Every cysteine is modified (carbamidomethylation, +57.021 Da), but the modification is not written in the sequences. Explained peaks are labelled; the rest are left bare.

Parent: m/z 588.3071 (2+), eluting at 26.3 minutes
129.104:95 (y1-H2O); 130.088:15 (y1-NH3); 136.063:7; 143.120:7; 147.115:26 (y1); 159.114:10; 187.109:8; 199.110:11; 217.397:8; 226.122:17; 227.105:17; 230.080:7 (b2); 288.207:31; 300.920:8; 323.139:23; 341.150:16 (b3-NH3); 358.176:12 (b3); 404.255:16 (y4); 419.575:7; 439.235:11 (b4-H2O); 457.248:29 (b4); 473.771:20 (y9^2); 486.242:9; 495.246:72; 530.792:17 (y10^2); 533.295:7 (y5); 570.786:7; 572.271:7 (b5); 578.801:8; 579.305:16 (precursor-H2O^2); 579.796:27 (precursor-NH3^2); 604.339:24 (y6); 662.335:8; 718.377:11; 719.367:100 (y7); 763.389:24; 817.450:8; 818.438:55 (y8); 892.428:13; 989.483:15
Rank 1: DNKVN[+0.9840]AESGLK 0.99
Molecular formula: C48H82N14O20 | Monoisotopic mass: 1174.5830 Da | Precursor mass error: +14.2 ppm | Explained intensity: 60% | Bond coverage: 8 of 10 | Measured neutral mass: 1174.600 Da

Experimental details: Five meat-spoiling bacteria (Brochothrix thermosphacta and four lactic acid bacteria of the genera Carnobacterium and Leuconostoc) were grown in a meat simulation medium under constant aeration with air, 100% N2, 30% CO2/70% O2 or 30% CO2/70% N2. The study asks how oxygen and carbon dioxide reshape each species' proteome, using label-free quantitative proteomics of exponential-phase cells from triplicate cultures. Sample details: material: bacterial cells; medium: meat simulation medium; time: exponential growth phase. Digestion: trypsin. Mass spectrometer Q Exactive HF-X, fragmentation HCD.